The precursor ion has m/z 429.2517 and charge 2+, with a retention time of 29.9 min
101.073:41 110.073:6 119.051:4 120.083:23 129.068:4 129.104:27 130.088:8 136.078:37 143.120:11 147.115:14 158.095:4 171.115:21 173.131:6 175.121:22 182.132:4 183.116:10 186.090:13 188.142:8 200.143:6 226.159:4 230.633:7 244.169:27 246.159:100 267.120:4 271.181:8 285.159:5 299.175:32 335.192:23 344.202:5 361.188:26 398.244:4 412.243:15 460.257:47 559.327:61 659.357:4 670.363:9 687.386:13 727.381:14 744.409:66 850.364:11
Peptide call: LGQVVDAR
Confidence in the match: 99%
Modifications: none
Calculated mass: 856.4767 Da
Share of listed intensity explained: 70%
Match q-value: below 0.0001
Annotated peaks:
y1 175.12
y2 246.16
y3 361.19
y4 460.26
y4²⁺ 230.63
y5 559.33
y6 687.39
y7 744.41
b2 171.12
b3 299.18
b4 398.24
y1-NH3 158.10
y6-NH3 670.36
y6-H2O²⁺ 335.19
y7-NH3 727.38
a2 143.12
a3 271.18
GQ internal 186.09
GQV internal 285.16
Imm-Q 101.07

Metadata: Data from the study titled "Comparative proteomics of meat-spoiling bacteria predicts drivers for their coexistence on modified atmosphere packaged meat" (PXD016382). Experimental condition: material: bacterial cells; medium: meat simulation medium; time: exponential growth phase. The digesting enzyme was trypsin. Tandem mass spectra were obtained on Q Exactive HF-X by means of HCD fragmentation.